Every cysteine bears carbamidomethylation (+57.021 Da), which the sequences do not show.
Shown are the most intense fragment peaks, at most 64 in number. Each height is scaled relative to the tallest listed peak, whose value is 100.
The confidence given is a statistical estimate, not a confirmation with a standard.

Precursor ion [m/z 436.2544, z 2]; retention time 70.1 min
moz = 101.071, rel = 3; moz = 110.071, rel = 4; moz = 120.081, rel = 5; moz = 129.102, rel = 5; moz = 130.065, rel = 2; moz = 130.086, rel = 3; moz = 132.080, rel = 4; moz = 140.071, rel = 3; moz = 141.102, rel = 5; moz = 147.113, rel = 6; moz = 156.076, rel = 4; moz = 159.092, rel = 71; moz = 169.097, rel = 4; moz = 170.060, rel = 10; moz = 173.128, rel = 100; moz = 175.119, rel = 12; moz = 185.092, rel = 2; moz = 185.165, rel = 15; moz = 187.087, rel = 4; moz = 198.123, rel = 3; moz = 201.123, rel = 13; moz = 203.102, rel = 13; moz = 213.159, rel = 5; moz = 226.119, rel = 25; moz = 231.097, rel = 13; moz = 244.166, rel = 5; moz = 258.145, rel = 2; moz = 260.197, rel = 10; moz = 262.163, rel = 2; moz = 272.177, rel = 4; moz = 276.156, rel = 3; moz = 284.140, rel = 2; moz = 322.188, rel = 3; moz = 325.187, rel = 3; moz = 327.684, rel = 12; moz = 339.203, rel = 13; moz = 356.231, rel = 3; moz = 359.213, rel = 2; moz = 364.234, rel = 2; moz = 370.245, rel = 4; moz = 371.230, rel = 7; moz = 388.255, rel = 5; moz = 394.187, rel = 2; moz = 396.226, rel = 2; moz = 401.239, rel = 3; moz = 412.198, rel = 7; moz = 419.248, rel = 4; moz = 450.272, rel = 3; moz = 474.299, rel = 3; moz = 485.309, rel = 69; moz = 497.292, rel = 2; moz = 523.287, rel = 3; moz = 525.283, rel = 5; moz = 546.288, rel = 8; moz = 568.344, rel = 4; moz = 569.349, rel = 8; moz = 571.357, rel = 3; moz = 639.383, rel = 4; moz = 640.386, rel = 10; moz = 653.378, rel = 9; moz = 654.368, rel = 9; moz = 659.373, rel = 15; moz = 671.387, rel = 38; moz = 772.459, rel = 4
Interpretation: VTWAPGLK (confidence 80%); else VTWPAGLK (confidence 5%)
Two adjacent residues could be the other way round.
Observed mass: 870.494 Da
Fragment matches, taking the likeliest candidate: 129.102 [y1-H2O] | 130.086 [y1-NH3] | 141.102 [int AP-CO] | 147.113 [y1] | 159.092 [W immonium] | 169.097 [int AP] | 173.128 [a2] | 201.123 [b2] | 226.119 [int APG] | 260.197 [y2] | 327.684 [y6-NH3++] | 339.203 [int APGL] | 412.198 [int WAPG] | 485.309 [y5] | 671.387 [y6]

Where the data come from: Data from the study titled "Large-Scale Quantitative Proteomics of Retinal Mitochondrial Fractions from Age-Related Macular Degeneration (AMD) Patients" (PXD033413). Species: Homo sapiens. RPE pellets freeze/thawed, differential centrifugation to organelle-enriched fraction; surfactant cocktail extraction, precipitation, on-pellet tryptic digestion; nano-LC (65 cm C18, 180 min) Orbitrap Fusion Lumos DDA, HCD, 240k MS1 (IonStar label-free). The protease used was trypsin. MS/MS acquired on Orbitrap Fusion Lumos.